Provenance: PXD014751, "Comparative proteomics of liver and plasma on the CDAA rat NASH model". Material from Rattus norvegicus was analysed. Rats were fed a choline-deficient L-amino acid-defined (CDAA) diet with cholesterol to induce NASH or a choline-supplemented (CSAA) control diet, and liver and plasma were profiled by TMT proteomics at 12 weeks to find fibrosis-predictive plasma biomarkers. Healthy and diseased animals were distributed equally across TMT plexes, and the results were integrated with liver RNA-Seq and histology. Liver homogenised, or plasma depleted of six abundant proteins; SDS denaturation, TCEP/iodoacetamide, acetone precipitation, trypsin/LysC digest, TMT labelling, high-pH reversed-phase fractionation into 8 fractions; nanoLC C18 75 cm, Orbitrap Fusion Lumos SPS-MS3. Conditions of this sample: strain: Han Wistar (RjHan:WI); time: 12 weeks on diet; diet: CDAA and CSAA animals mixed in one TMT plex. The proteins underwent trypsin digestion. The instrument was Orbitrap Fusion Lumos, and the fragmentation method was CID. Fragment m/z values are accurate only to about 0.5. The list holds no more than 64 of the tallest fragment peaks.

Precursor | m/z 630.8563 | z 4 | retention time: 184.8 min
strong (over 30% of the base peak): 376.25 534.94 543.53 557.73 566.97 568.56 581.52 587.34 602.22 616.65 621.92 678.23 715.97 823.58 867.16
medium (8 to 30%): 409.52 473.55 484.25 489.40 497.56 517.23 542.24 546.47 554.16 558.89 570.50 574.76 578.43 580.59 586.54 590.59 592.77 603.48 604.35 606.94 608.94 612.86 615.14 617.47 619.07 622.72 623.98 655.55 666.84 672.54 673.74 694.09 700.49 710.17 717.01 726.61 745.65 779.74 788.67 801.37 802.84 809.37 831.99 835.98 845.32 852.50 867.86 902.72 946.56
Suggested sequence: (tmt)-SSDLEEELK(tmt)NVTNNLK(tmt)
Reliability: very likely
Theoretical neutral mass: 2519.4051 Da
Precursor mass error: -3.6 ppm
Share of listed intensity explained: 11%
Cleavages seen: 5 of 15
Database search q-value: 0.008
Observed mass: 2519.396 Da
Stretches of unproven order: S1-L8, N10-T12, L15-K16
Fragment matches: [(489.40, "y2"), (603.48, "y3"), (566.97, "b8 2+"), (745.65, "b9 2+"), (902.72, "b12 2+"), (376.25, "y1 or a2")]